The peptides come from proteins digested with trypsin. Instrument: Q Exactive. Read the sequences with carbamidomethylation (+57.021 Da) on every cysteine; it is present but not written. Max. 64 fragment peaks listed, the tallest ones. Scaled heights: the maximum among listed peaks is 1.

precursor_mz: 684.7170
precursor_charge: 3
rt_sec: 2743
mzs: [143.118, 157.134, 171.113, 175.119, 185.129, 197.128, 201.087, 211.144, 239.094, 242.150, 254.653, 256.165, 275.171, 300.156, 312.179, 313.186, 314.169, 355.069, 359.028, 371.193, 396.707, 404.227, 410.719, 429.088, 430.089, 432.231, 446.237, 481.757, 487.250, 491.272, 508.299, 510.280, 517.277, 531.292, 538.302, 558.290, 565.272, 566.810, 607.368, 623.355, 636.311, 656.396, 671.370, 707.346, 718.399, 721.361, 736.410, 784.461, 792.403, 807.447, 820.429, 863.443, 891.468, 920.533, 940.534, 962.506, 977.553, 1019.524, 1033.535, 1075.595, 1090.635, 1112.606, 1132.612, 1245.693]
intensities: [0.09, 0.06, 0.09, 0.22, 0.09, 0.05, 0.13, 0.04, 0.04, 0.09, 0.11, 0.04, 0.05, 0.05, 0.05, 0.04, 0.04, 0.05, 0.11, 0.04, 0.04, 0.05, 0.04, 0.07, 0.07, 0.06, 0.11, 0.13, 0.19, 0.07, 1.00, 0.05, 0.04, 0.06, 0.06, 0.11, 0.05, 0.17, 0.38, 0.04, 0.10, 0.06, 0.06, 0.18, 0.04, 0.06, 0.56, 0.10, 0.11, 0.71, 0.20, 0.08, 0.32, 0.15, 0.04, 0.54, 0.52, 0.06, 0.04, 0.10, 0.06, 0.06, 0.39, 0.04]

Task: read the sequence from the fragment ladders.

Precursor at m/z 684.7170 and 3+, hence neutral mass 2051.129 Da.

y ladder, read from the C-terminal end, beginning with water plus a proton (19.018):
y1 175.119: +156.101 = R
y2 312.179: +137.060 = H
y4 508.299: +196.120 = maybe P + V; order not shown
y5 607.368: +99.069 = V
y6 736.410: +129.042 = E
y7 807.447: +71.037 = A
y8 920.533: +113.086 = L/I
y9 977.553: +57.020 = G
y10 1090.635: +113.082 = L/I
Subtract the last y ion from the whole peptide (MH+): 961.50 = residues left unassigned

Here is the b series, read from the N-terminus and starting from a proton (1.007):
b2 171.113: +170.106 = maybe A + V, or G + L/I; order not shown
b3 300.156: +129.043 = E
b5 565.272: +265.116 = maybe H + Q; order not shown
b6 636.311: +71.039 = A
b7 707.346: +71.035 = A
b8 820.429: +113.083 = L/I
b9 891.468: +71.039 = A
b10 962.506: +71.038 = A
b11 1075.595: +113.089 = L/I
b12 1132.612: +57.017 = G
b13 1245.693: +113.081 = L/I

From these steps alone: <gap 170.106>E<gap 265.116>AALAALGLAEV<gap 196.120>HR. Read L as L or I.

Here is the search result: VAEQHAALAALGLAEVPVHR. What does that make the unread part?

Gap 170.106 -> VA (170.106)
Gap 265.116 -> QH (265.117)
Gap 196.120 -> PV (196.121)
The peptide's calculated mass is 2051.128 Da.

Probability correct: 99%
Fragment matches: {"a(2)": 143.118, "AL-CO internal": 157.134, "b(2)": 171.113, "y(1)": 175.119, "AL internal": 185.129, "VP internal": 197.128, "AE internal": 201.087, "ALG internal": 242.150, "y(4) 2+": 254.653, "AAL internal": 256.165, "b(3)": 300.156, "y(2)": 312.179, "AALG internal": 313.186, "LAE internal": 314.169, "GLAE internal": 371.193, "y(7) 2+": 404.227, "b(8) 2+": 410.719, "b(9) 2+": 446.237, "b(10) 2+": 481.757, "y(4)-NH3": 491.272, "y(4)": 508.299, "b(11) 2+": 538.302, "b(5)": 565.272, "b(12) 2+": 566.810, "y(5)": 607.368, "b(13) 2+": 623.355, "b(6)": 636.311, "b(7)": 707.346, "y(6)-H2O": 718.399, "y(6)": 736.410, "y(7)": 807.447, "b(8)": 820.429, "b(9)": 891.468, "y(8)": 920.533, "b(10)": 962.506, "y(9)": 977.553, "b(11)": 1075.595, "y(10)": 1090.635, "b(12)": 1132.612, "b(13)": 1245.693}